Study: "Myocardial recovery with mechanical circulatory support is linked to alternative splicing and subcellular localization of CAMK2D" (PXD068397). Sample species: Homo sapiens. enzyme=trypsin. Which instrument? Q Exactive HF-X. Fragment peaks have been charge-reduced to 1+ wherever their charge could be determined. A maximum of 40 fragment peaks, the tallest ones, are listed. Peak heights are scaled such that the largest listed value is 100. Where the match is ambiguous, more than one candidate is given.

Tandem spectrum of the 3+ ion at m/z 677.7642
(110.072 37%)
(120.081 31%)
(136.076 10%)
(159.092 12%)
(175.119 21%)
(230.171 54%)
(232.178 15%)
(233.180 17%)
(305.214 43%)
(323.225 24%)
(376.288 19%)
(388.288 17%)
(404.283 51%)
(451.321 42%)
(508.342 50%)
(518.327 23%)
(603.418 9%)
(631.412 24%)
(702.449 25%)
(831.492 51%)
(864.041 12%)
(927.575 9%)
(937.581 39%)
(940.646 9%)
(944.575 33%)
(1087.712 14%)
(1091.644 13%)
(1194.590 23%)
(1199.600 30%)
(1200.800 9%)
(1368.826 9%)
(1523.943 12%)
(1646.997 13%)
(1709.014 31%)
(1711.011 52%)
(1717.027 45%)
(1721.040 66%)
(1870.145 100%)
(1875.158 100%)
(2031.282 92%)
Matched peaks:
y1: 451.32
y2: 508.34
y3: 940.65
y4: 1087.71
y5: 1200.80
b1: 404.28
b2: 518.33
b3: 631.41
b4: 702.45
b5: 831.49
b6: 944.58
b7: 1091.64
b8: 1523.94
a1: 376.29
a3: 603.42
precursor: 2031.28
immonium F: 120.08
intact tag: 305.21
Call: (tmtpro)-VNLAELFK(tmtpro)GK(tmtpro)
P(correct): 99%
Modifications: a TMTpro tag on the N-terminus, a TMTpro tag on K8 and a TMTpro tag on K10; Calculated monoisotopic mass: 2030.2710 Da; Cleavages seen: 9 of 9; Source protein: Peroxiredoxin-5, mitochondrial (PRDX5, P30044); Protein positions: 76-85; Organism: Homo sapiens; Neutral mass: 2030.271 Da